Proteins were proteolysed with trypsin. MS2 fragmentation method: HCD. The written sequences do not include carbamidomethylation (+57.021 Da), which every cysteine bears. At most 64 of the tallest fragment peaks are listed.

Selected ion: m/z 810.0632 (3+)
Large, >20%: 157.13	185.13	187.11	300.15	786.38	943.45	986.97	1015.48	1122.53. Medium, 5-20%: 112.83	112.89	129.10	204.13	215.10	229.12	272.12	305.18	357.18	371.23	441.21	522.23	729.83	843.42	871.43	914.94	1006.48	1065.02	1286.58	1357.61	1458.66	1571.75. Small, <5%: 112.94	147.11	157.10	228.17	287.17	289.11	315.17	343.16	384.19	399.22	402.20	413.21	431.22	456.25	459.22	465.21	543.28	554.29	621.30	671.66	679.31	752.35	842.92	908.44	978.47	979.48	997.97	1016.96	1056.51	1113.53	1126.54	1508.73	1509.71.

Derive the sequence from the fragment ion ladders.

The precursor, m/z 810.0632 with charge state 3+, has neutral mass 2427.168 Da.

y series, C-terminal residue first, counted from water plus a proton (19.018):
y1 147.11: +128.09 = K
y2 204.13: +57.02 = G
y3 305.18: +101.05 = T
y4 465.21: +160.03 = C(+57.02)
y5 522.23: +57.02 = G
y6 621.30: +99.07 = V
y7 752.35: +131.05 = M
y8 908.44: +156.09 = R
y9 979.48: +71.04 = A
y10 1126.54: +147.06 = F
y11 1286.58: +160.04 = C(+57.02)
y12 1357.61: +71.03 = A
y13 1458.66: +101.05 = T
y14 1571.75: +113.09 = L/I
Last y ion to MH+: 856.43 = a gap that this step does not resolve

In the b series, reading runs from the N-terminus and begins at a proton (1.007):
b2 185.13: +184.12 = a gap, perhaps A + L/I
b3 300.15: +115.02 = D
b4 399.22: +99.07 = V
b5 456.25: +57.03 = G
b6 543.28: +87.03 = S

The complement of y 1571.75 lies 314.15 from b 543.28: a gap, perhaps Q + W

Partial sequence: <gap 184.12>DVGS<gap 314.15>LTACFARMVGCTGK. Each L may be isoleucine.

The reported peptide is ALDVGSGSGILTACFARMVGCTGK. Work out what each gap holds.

AL weighs 184.121, for the gap of 184.12.
GSGI weighs 314.159, for the gap of 314.15.
The whole peptide comes to 2427.171 Da, against 2427.168 measured.

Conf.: 0.99
What each peak is:
y(1): 147.11
y(2): 204.13
y(3): 305.18
y(4): 465.21
y(5): 522.23
y(6): 621.30
y(7): 752.35
y(8): 908.44
y(9): 979.48
y(10): 1126.54
y(11): 1286.58
y(12): 1357.61
y(12)++: 679.31
y(13): 1458.66
y(13)++: 729.83
y(14): 1571.75
y(14)++: 786.38
y(15)++: 842.92
y(16)++: 871.43
y(17)++: 914.94
y(18)++: 943.45
y(19)++: 986.97
y(20)++: 1015.48
y(21)++: 1065.02
y(22)++: 1122.53
b(2): 185.13
b(3): 300.15
b(4): 399.22
b(5): 456.25
b(6): 543.28
y(1)-H2O: 129.10
y(2)-NH3: 187.11
y(3)-H2O: 287.17
y(20)-H2O++: 1006.48
y(22)-H2O++: 1113.53
a(2): 157.13
a(4): 371.23
internal VG: 157.10
internal DV: 215.10
internal LD: 229.12
internal DVG: 272.12
internal GSGS: 289.11
internal GSGI: 315.17
y(15)++ isotope: 843.42